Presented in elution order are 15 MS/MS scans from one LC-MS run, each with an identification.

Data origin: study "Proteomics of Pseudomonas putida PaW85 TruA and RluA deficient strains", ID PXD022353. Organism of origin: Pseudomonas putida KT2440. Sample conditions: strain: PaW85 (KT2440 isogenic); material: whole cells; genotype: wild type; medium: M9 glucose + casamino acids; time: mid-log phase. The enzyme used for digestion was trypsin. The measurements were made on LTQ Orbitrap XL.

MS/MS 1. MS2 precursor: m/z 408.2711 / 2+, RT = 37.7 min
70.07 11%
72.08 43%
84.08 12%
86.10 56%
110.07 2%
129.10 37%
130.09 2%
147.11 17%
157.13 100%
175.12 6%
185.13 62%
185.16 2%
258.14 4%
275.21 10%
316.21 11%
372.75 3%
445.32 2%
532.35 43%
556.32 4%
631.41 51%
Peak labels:
* 147.11 = y1 +K
* 275.21 = y2 +K
* 445.32 = y4 +AV
* 532.35 = y5 +S
* 631.41 = y6 +V
* 316.21 = y6++
* 372.75 = y7++ +L
* 185.13 = b2 +AL
* 129.10 = y1-H2O
* 130.09 = y1-NH3
* 157.13 = a2
* 258.14 = int. VSA
* 72.08 = Imm-V
* 84.08 = Imm-K-NH3
* 86.10 = Imm-L/I
What it could be:
#1 ALVSAVKK (very strong)
Modified residues: none | Calculated monoisotopic mass: 814.5276 Da | Intensity explained: 95% | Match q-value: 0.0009 | Protein match: Ribose ABC transporter, periplasmic ribose-binding subunit (rbsB, Q88K38)

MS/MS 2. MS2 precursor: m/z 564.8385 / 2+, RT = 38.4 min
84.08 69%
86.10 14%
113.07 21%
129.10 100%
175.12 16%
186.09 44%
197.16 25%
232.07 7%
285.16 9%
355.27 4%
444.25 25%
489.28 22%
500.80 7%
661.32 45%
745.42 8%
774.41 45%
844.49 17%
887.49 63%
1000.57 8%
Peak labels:
* 175.12 = y1 +R
* 489.28 = y4 +KGE
* 661.32 = y6 +GD
* 774.41 = y7 +I
* 887.49 = y8 +I
* 444.25 = y8++
* 1000.57 = y9 +I
* 500.80 = y9++
* 355.27 = b3 +KII
* 84.08 = Imm-K-NH3
* 86.10 = Imm-L/I
What it could be:
#1 KIIIGDKGER (very strong)
Modified residues: none | Calculated monoisotopic mass: 1127.6663 Da | Intensity explained: 58% | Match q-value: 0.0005 | Protein match: GTPase Era (era, Q88MY4)

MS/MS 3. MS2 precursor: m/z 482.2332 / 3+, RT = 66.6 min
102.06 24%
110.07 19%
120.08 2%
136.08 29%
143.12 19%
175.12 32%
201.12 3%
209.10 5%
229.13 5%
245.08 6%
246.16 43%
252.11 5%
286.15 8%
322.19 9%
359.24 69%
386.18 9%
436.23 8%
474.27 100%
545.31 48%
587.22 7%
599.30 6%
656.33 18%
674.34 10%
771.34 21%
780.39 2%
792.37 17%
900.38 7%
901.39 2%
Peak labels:
* 175.12 = y1 +R
* 246.16 = y2 +A
* 359.24 = y3 +I
* 474.27 = y4 +D
* 545.31 = y5 +A
* 674.34 = y6 +E
* 322.19 = b3 +LAH
* 436.23 = b4 +N
* 599.30 = b5 +Y
* 771.34 = b7 +GD
* 386.18 = b7++
* 900.38 = b8 +E
* 229.13 = y2-NH3
* 656.33 = y6-H2O
* 209.10 = int. AH
* 245.08 = int. DE
* 252.11 = int. HN
* 102.06 = Imm-E
* 110.07 = Imm-H
* 136.08 = Imm-Y
What it could be:
#1 LAHNYGDEADIAR (very strong)
Modified residues: none | Calculated monoisotopic mass: 1443.6743 Da | Intensity explained: 89% | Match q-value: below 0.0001 | Protein match: tRNA 2-(methylsulfanyl)-N(6)-isopentenyladenosine(37) hydroxylase (miaE, Q88KV1)

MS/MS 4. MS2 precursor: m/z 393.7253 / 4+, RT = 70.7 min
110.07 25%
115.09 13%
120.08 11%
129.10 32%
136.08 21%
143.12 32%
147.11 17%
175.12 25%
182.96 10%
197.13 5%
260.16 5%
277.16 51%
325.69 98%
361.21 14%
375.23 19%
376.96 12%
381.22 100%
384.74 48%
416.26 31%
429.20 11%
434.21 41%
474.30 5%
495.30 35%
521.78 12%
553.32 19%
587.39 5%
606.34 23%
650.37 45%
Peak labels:
* 175.12 = y1 +R
* 416.26 = y3 +LQ
* 553.32 = y4 +H
* 277.16 = y4++
* 650.37 = y5 +P
* 325.69 = y5++
* 361.21 = y6++ +A
* 381.22 = b3-H2O
* 606.34 = b5-H2O
* 495.30 = int. LRPQ
* 110.07 = Imm-H
What it could be:
#1 ELRPQQVAPHLQR (strong)
Modified residues: none | Calculated monoisotopic mass: 1570.8692 Da | Intensity explained: 61% | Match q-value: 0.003 | Protein match: Amino-acid acetyltransferase (argA, P0A0Z9)

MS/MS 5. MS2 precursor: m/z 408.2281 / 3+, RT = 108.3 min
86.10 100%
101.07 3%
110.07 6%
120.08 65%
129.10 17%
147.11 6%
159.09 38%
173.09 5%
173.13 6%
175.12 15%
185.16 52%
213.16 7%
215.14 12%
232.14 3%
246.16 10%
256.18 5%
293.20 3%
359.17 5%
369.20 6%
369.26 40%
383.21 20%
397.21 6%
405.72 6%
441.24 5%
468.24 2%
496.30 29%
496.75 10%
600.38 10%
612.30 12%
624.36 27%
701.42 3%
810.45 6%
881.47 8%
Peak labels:
* 175.12 = y1 +R
* 246.16 = y2 +A
* 383.21 = y3 +H
* 496.30 = y4 +L
* 624.36 = y5 +Q
* 405.72 = y6++ +W
* 881.47 = y7 +A
* 441.24 = y7++
* 213.16 = b2 +VL
* 397.21 = y6-NH3++
* 496.75 = y8-H2O++
* 185.16 = a2
* 86.10 = Imm-L/I
* 101.07 = Imm-Q
* 110.07 = Imm-H
* 159.09 = Imm-W
What it could be:
#1 VLEAWQLHAR (very strong)
Modified residues: none | Calculated monoisotopic mass: 1221.6618 Da | Intensity explained: 62% | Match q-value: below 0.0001 | Protein match: Exodeoxyribonuclease I (sbcB, Q88N51)

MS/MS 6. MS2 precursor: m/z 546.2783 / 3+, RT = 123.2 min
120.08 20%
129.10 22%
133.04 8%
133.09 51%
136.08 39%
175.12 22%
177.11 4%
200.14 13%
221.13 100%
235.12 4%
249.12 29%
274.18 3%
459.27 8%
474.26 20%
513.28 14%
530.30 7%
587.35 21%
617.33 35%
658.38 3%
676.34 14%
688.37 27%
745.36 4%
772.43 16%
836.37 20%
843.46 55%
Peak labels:
* 175.12 = y1 +R
* 459.27 = y4 +VQG
* 530.30 = y5 +A
* 617.33 = y6 +S
* 688.37 = y7 +A
* 513.28 = b5
* 676.34 = b6 +Y
* 836.37 = b7 +C(cam)
* 133.04 = Imm-C(cam)
* 136.08 = Imm-Y
What it could be:
#1 RGEIGYC(cam)LASAVQGR (very strong)
Modified residues: carbamidomethylation on C7 | Calculated monoisotopic mass: 1635.8151 Da | Intensity explained: 35% | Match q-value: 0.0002 | Protein match: GCN5-related N-acetyltransferase (PP_0820, Q88PM9)
Likely interfering peptide: TFANAIAEVR, 2+, precursor 546.30. Ions: b2 249.12, y2 274.18, y4 474.26, y5 587.35, y6 658.38, y7 772.43, y8 843.46

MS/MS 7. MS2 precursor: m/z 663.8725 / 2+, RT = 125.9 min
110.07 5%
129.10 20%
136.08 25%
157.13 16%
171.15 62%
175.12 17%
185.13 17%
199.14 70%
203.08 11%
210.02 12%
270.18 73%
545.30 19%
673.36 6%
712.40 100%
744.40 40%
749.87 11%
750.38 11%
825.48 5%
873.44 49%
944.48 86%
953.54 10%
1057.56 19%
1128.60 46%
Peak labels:
* 175.12 = y1 +R
* 545.30 = y5
* 673.36 = y6 +Q
* 744.40 = y7 +A
* 873.44 = y8 +E
* 944.48 = y9 +A
* 1057.56 = y10 +L
* 1128.60 = y11 +A
* 199.14 = b2 +VV
* 270.18 = b3 +A
* 171.15 = a2
* 157.13 = int. AL-CO
* 185.13 = int. AL
What it could be:
#1 VVALAEAQGLAER (very strong)
Modified residues: none | Calculated monoisotopic mass: 1325.7303 Da | Intensity explained: 71% | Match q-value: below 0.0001 | Protein match: HTH-type transcriptional regulatory protein TyrR (dctD-I, Q88R71)

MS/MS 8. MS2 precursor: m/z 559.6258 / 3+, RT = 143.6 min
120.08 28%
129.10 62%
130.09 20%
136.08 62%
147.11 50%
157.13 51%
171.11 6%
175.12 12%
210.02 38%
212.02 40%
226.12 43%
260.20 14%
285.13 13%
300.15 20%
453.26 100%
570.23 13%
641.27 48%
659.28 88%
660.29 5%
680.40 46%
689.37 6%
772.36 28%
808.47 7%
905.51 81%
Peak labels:
* 147.11 = y1 +K
* 680.40 = y6
* 905.51 = y8 +PQ
* 453.26 = y8++
* 285.13 = b2 +HF
* 659.28 = b6
* 772.36 = b7 +L
* 129.10 = y1-H2O
* 130.09 = y1-NH3
* 570.23 = b5-H2O
* 641.27 = b6-H2O
* 226.12 = int. PQ
* 120.08 = Imm-F
* 136.08 = Imm-Y
What it could be:
#1 HFDTSALPQYGTLVK (strong)
Modified residues: none | Calculated monoisotopic mass: 1675.8570 Da | Intensity explained: 78% | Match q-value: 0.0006 | Protein match: Lon protease (lon-I, Q88MX5)

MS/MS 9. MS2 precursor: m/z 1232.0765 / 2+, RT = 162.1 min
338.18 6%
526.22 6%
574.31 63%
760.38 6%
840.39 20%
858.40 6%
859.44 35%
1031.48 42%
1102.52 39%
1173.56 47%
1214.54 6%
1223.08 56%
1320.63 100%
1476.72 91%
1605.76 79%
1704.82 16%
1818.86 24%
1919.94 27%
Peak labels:
* 338.18 = y2 +YR
* 574.31 = y4 +HV
* 760.38 = y6 +AD
* 859.44 = y7 +V
* 1031.48 = y9 +GD
* 1102.52 = y10 +A
* 1173.56 = y11 +A
* 1320.63 = y12 +F
* 1476.72 = y14 +GV
* 1605.76 = y15 +E
* 1704.82 = y16 +V
* 1818.86 = y17 +N
* 1919.94 = y18 +T
* 858.40 = b9
* 526.22 = b6-H2O
* 840.39 = b9-H2O
* 1223.08 = precursor-H2O++
What it could be:
#1 EGNATATNVEGVFAAGDVADHVYR (very strong)
Modified residues: none | Calculated monoisotopic mass: 2462.1462 Da | Intensity explained: 99% | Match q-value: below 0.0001 | Protein match: Thioredoxin reductase (trxB, Q88PR2)

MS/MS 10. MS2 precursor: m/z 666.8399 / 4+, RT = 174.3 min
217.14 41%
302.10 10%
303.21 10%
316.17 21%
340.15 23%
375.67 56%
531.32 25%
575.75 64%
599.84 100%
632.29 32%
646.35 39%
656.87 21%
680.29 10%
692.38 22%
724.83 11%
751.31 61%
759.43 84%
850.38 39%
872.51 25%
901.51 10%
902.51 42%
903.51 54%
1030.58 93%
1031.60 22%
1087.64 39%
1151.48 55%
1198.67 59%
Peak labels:
* 303.21 = y2 +RK
* 531.32 = y4 +ID
* 646.35 = y5 +D
* 759.43 = y6 +L
* 872.51 = y7 +I
* 1030.58 = y9 +SA
* 1198.67 = y11 +PA
* 599.84 = y11++
* 656.87 = y12++ +N
* 692.38 = y13++ +A
* 680.29 = b7-NH3
* 340.15 = b7-H2O++
* 751.31 = b8-NH3
* 375.67 = b8-H2O++
* 850.38 = b9-NH3
* 1151.48 = b12-NH3
* 575.75 = b12-H2O++
* 632.29 = b13-H2O++
* 724.83 = b15-H2O++
* 302.10 = int. ADD
What it could be:
#1 QMGATHAAVADDLANPASAILDIDRK (strong)
Modified residues: none | Calculated monoisotopic mass: 2663.3337 Da | Intensity explained: 79% | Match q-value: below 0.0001 | Protein match: Aspartate-semialdehyde dehydrogenase (asd, Q88LE4)

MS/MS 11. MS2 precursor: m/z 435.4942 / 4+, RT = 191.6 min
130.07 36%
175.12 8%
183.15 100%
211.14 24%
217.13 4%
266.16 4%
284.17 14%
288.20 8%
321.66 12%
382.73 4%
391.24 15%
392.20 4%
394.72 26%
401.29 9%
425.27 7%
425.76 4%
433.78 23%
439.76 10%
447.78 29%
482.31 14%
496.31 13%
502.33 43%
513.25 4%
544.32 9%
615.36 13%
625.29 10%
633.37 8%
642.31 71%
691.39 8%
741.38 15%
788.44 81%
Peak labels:
* 284.17 = y2 +HK
* 544.32 = y4 +FL
* 691.39 = y5 +F
* 788.44 = y6 +P
* 394.72 = y6++
* 642.31 = b5
* 321.66 = b5++
* 741.38 = b6 +V
* 266.16 = y2-H2O
* 625.29 = b5-NH3
* 392.20 = int. PFF
What it could be:
#1 QRNWGVPIPFFLHK (strong)
Modified residues: none | Calculated monoisotopic mass: 1737.9467 Da | Intensity explained: 40% | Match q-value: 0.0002 | Protein match: Isoleucine--tRNA ligase (ileS, Q88Q92)

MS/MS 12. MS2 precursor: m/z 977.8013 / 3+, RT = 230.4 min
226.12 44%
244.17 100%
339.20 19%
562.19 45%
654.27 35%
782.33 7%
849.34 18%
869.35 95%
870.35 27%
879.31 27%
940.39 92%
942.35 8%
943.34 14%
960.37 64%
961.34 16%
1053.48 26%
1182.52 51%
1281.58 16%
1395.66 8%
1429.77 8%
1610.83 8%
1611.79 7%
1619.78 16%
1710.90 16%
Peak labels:
* 654.27 = y5
* 782.33 = y6 +Q
* 869.35 = y7 +S
* 1053.48 = y9 +LA
* 1182.52 = y10 +E
* 1281.58 = y11 +V
* 1619.78 = y14 +PQL
* 226.12 = int. PQ
* 339.20 = int. PQL
What it could be:
#1 SFYEQGIDVTTAPQLVELASQC(cam)GFDR (strong)
Modified residues: carbamidomethylation on C22 | Calculated monoisotopic mass: 2930.3756 Da | Intensity explained: 40% | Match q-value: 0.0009 | Protein match: DSBA-like thioredoxin domain-containing protein (PP_1759, Q88M16)

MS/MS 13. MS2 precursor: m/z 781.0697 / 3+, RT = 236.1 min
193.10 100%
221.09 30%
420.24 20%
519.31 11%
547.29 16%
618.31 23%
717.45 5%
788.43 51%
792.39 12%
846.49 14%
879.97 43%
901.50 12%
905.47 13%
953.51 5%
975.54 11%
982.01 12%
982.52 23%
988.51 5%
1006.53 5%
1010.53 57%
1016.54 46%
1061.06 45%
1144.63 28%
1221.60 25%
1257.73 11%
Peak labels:
* 547.29 = y5
* 788.43 = y8 +GLA
* 901.50 = y9 +L
* 1016.54 = y10 +D
* 1144.63 = y11 +K
* 1257.73 = y12 +L
* 879.97 = y17++
* 953.51 = y18++ +F
* 982.01 = y19++ +G
* 1010.53 = y20++ +G
* 1061.06 = y21++ +T
* 221.09 = b2 +GY
* 193.10 = a2
What it could be:
#1 GYTGGFGAELMLKDLGLATEAAR (very strong)
Modified residues: none | Calculated monoisotopic mass: 2340.1784 Da | Intensity explained: 73% | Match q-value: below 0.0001 | Protein match: 3-hydroxyisobutyrate dehydrogenase (mmsB, Q88E02)

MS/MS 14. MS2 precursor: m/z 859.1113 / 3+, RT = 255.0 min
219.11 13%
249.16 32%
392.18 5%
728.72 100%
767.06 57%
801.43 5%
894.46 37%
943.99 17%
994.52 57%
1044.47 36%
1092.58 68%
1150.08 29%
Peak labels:
* 801.43 = y14++
* 894.46 = y16++ +AD
* 943.99 = y17++ +V
* 994.52 = y18++ +T
* 1092.58 = y20++ +PV
* 728.72 = y20+++
* 1150.08 = y21++ +D
* 767.06 = y21+++
* 392.18 = b3 +LYD
* 249.16 = a2
What it could be:
#1 LYDPVTVADKAAEDAMRELIQAR (strong)
Modified residues: none | Calculated monoisotopic mass: 2574.3112 Da | Intensity explained: 89% | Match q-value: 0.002 | Protein match: Histidinol-phosphatase (PP_3157, Q88I44)

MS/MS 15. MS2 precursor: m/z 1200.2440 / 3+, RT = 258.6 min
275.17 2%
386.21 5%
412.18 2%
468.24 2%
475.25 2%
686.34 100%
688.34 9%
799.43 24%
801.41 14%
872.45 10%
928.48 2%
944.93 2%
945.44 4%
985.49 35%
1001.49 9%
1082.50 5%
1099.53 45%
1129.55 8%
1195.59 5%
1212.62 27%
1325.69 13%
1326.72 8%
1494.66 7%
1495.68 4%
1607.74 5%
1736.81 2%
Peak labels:
* 275.17 = y2 +QK
* 475.25 = y4 +AE
* 686.34 = y6 +PN
* 799.43 = y7 +L
* 928.48 = y8 +E
* 985.49 = y9 +G
* 1099.53 = y10 +N
* 1212.62 = y11 +L
* 1325.69 = y12 +L
* 688.34 = b6
* 801.41 = b7 +L
* 872.45 = b8 +A
* 1001.49 = b9 +E
* 1129.55 = b10 +Q
* 1494.66 = b13 +SDY
* 1607.74 = b14 +L
* 1736.81 = b15 +E
* 386.21 = y3-H2O
* 1082.50 = y10-NH3
* 1195.59 = y11-NH3
* 412.18 = int. PNAE
* 468.24 = int. PIEQ
What it could be:
#1 GYPIEQLAEQSDYLETC(cam)YLLLNGELPNAEQK (very strong)
Modified residues: carbamidomethylation on C17 | Calculated monoisotopic mass: 3597.7185 Da | Intensity explained: 95% | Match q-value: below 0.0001 | Protein match: Citrate synthase (gltA, Q88FA4)